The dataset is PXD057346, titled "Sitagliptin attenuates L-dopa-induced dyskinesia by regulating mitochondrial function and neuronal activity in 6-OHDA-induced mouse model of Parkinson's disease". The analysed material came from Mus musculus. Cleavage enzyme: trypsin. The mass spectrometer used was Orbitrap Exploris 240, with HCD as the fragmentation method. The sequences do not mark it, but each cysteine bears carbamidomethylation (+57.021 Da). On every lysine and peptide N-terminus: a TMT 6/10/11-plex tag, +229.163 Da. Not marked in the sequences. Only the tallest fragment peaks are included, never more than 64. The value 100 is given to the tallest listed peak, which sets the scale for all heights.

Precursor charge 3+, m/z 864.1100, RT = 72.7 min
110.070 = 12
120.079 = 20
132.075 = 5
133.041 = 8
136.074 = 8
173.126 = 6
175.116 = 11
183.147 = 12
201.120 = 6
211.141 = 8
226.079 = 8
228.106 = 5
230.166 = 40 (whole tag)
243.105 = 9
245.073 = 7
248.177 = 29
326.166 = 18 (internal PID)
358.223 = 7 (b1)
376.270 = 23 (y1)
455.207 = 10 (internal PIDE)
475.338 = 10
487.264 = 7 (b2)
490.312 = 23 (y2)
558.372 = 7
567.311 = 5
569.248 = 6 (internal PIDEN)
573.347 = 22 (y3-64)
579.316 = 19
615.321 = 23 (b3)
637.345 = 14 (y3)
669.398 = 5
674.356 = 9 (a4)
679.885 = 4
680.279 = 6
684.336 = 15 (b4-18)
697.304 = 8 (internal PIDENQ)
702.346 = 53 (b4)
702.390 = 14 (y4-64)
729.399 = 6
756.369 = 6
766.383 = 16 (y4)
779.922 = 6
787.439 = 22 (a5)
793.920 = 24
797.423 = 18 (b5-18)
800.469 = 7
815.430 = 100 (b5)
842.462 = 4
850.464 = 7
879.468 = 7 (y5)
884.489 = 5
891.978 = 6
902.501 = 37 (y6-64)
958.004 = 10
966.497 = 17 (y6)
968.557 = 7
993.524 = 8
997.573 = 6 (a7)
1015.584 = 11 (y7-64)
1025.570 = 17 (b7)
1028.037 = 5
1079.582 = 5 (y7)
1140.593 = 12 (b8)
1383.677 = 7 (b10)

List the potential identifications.
QEQSLPIDENQLSLEM(+15.99)NK (prob. 0.99)

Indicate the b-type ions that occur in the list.
b1, b2, b3, b4, b5, b7, b8 and b10.

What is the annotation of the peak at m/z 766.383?
Ion y4 is the peak at m/z 766.383: the last 4 residues (EMNK), charge 1+.

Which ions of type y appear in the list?
y1, y2, y3, y4, y5, y6 and y7.

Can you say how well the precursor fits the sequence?
The calculated value is m/z 864.1193, and the resulting error is -10.8 ppm.